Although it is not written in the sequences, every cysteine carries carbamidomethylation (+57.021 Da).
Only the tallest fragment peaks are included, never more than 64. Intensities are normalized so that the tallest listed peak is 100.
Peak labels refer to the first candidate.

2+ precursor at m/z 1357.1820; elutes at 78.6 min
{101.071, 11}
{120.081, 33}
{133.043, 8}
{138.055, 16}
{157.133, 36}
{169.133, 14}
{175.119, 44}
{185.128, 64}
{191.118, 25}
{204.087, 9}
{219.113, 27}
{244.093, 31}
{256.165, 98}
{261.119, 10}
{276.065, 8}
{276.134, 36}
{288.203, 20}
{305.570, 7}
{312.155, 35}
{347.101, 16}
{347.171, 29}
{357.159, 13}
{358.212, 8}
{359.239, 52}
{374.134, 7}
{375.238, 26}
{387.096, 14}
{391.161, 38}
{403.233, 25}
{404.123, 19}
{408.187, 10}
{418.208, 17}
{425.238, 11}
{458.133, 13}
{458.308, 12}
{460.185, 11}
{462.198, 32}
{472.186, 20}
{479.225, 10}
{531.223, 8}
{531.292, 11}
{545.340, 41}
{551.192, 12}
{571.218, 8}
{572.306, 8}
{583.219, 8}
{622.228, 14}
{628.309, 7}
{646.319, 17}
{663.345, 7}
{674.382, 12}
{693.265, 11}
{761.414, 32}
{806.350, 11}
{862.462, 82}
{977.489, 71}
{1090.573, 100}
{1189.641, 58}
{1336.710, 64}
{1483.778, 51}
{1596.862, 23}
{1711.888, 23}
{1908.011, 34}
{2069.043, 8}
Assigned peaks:
ion	m/z
y1+	175.12
y2+	288.20
y3+	359.24
y4+	458.31
y5+	545.34
y6+	674.38
y7+	761.41
y8+	862.46
y9+	977.49
y10+	1090.57
y11+	1189.64
y12+	1336.71
y13+	1483.78
y14+	1596.86
y15+	1711.89
y17+	1908.01
b2+	185.13
b3+	256.17
b4+	403.23
b5+	531.29
b6+	646.32
b7+	806.35
b6-H2O+	628.31
a2+	157.13
a4+	375.24
int AF-CO	191.12
int AF	219.11
int QD	244.09
int DC	276.07
int FQ	276.13
int PVD	312.16
int AFQ	347.17
int CPV	357.16
int FQD	391.16
int QDC	404.12
int PVDL	425.24
int AFQD	462.20
int DCPV	472.19
int FQDC	551.19
int PVDLF	572.31
Q immonium	101.07
F immonium	120.08
C(cam) immonium	133.04
Proposed peptide: AIAFQDCPVDLFFVLDTSESVALR
How sure: 99%
Modified residues: only the fixed ones; Elemental formula: C123H189N29O38S; Calculated mass: 2712.3469 Da; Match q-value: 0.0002; From protein: Collagen alpha-1(VI) chain (Col6a1, Q04857); Residues: 27-50; Protein's organism: Mus musculus; Neutral mass: 2712.349 Da; Order not fixed by the main ion series: A1-I2, P8-V9

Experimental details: The sample comes from Mus musculus. Experimental condition: treatment: pulsed SILAC heavy lysine diet. The enzyme used for digestion was trypsin. Fragmentation technique: HCD.